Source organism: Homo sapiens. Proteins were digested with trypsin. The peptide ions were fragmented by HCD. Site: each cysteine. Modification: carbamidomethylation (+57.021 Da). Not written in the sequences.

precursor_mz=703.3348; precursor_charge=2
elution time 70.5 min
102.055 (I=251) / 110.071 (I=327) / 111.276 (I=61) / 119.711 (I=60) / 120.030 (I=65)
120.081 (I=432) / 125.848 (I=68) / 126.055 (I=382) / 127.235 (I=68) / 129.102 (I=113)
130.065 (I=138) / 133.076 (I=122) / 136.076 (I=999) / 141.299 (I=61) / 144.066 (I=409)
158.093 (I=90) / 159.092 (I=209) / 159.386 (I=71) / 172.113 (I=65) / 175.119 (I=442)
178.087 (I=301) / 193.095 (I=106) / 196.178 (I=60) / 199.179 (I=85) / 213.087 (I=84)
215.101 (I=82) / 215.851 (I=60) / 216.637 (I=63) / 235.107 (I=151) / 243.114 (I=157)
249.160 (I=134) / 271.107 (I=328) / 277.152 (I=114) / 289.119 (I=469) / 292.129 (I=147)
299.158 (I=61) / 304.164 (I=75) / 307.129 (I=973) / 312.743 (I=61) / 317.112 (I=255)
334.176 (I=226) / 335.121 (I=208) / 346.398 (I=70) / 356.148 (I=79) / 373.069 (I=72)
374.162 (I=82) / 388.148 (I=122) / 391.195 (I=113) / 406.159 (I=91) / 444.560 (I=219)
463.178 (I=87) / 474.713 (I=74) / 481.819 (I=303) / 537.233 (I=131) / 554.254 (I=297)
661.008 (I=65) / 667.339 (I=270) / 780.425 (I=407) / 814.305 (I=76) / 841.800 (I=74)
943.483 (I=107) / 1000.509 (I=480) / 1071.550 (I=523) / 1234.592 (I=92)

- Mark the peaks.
  - 102.06: imm E
- 136.08: imm Y
- 144.07: a(1)
- 158.09: y(1)-NH3
- 175.12: y(1)
- 235.11: internal YA
- 249.16: internal YL-CO
- 277.15: internal YL
- 292.13: internal YAG
- 304.16: y(2)
- 307.13: a(2)
- 317.11: b(2)-H2O
- 334.18: y(5)^2+
- 335.12: b(2)
- 374.16: y(3)-NH3
- 388.15: b(3)-H2O
- 391.20: y(3)
- 406.16: b(3)
- 463.18: b(4)
- 537.23: y(4)-NH3
- 554.25: y(4)
- 667.34: y(5)
- 780.43: y(6)
- 943.48: y(7)
- 1000.51: y(8)
- 1071.55: y(9)
- 1234.59: y(10)

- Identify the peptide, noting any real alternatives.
  1. [+42.0106]-EYAGYLLYSER (very high)

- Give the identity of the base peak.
  m/z 136.076 is identified as imm Y, representing the immonium ion of tyrosine.

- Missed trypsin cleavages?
  Missed sites: 0.